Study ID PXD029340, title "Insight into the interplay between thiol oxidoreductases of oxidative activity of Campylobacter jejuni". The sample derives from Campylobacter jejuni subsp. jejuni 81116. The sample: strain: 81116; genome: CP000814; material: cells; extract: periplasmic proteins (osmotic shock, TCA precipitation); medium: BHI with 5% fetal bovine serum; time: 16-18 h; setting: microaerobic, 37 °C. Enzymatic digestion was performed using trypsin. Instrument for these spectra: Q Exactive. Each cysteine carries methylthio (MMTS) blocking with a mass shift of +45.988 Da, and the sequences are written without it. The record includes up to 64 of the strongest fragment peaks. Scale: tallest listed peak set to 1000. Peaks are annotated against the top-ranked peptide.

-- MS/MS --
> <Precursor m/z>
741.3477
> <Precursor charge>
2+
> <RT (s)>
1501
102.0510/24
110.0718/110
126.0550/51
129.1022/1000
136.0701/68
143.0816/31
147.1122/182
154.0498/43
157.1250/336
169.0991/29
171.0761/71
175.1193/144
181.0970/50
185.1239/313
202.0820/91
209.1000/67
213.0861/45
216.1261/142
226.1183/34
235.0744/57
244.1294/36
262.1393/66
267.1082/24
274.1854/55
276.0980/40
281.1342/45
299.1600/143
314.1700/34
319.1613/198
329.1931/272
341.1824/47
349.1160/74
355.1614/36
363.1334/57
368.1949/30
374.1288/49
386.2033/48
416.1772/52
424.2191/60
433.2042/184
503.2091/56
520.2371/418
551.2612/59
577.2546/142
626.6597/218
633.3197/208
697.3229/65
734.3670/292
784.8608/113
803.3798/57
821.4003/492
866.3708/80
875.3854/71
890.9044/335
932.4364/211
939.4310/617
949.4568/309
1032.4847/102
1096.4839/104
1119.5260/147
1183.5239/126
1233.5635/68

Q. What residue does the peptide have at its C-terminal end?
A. Lysine [K].

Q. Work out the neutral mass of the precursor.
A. 1480.681 Da = 2 × (m/z − 1.00728).

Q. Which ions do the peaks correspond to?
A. 129.1022: y1-H2O | 147.1122: y1 | 244.1294: y2-H2O | 262.1393: y2 | 319.1613: y3 | 349.1160: NSM(ox) internal | 363.1334: SM(ox)Q internal | 368.1949: b4-H2O | 374.1288: SNGD internal | 386.2033: b4 | 416.1772: y4-NH3 | 433.2042: y4 | 503.2091: y5-NH3 | 520.2371: y5 | 633.3197: y6 | 734.3670: y7 | 821.4003: y8 | 932.4364: y9-NH3 | 949.4568: y9 | 1096.4839: y10 | 1119.5260: y11-CH4SO | 1183.5239: y11 | 1233.5635: y12-CH4SO

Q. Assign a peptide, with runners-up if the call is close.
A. LANSM(ox)QSTLSNGDK
Assignment confidence: 0.99

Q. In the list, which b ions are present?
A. b4.

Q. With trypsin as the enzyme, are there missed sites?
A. No missed cleavages.